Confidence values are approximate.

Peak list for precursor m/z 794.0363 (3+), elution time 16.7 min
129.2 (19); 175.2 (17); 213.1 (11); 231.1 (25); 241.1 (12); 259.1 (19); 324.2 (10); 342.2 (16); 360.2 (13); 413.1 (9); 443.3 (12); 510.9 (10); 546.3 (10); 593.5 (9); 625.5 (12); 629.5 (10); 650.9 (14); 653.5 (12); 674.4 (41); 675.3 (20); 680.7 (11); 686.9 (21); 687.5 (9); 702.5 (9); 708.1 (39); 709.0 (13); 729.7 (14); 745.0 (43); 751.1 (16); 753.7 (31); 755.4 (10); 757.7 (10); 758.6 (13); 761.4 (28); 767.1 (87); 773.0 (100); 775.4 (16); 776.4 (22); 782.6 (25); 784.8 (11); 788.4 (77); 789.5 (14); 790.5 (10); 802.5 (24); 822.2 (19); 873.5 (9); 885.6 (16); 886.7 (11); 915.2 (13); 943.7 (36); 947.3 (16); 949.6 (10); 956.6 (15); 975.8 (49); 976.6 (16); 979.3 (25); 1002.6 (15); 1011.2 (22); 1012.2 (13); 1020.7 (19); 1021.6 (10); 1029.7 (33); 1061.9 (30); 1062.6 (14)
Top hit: EETAGGEKAEETQAM(+15.99)KQEIER
Match probability: 99%
PTMs: oxidation on M15
Theoretical neutral mass: 2379.0860 Da
Error: +0.5 ppm
Share of listed intensity explained: 38%
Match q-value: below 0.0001
Source protein: G protein gamma domain-containing protein (TGME49_252880, S8FDT0)
Organism: Toxoplasma gondii
Measured neutral mass: 2379.087 Da
Fragment assignments: 175.2 [y1], 546.3 [y4], 949.6 [y7], 1020.7 [y8], 510.9 [y8^2], 625.5 [y10^2], 947.3 [y16^2], 975.8 [y17^2], 650.9 [y17^3], 1011.2 [y18^2], 1061.9 [y19^2], 259.1 [b2], 360.2 [b3], 873.5 [b9], 241.1 [b2-H2O], 342.2 [b3-H2O], 231.1 [a2], 674.4 [y5 or b7], 708.1 [y19^3 or b14-NH3^2], 802.5 [y6 or b8], 1002.6 [b10 or y8-H2O], 788.4 [parent-H2O^3], 1021.6 [y8+i]

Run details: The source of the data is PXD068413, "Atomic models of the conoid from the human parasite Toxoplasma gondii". Sample source (organism): Toxoplasma gondii. Enzymatic digestion was performed using trypsin. Which instrument? Orbitrap Eclipse. Low-resolution MS/MS; allow 0.5 m/z on fragment masses.